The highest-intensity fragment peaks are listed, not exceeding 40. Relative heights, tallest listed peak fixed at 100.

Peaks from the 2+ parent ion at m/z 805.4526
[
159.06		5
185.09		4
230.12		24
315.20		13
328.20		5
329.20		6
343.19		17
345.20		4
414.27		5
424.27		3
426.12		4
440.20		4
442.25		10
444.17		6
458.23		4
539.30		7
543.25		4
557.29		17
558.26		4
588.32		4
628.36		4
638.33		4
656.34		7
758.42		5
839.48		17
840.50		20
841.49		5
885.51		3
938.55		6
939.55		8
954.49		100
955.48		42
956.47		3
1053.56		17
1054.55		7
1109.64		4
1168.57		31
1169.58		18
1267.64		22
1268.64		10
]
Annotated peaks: 345.20 [y3 +IGR], 444.17 [y4 +V], 557.29 [a5], 628.36 [a6], 954.49 [y9 or b9]
Assignment: DLVEQAGKLDPVIGR - 90%
Molecular formula: C70H120N20O23 | Monoisotopic mass: 1608.8835 Da | Explained intensity: 27% | Backbone bonds with an ion: 2 of 14 | Observed mass: 1608.891 Da | Order taken from the database: D1-P11, I13-R15

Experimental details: Peptides were produced with trypsin as the protease. The mass spectrometer used for acquisition was Orbitrap Fusion. Fragment m/z values are accurate only to about 0.5.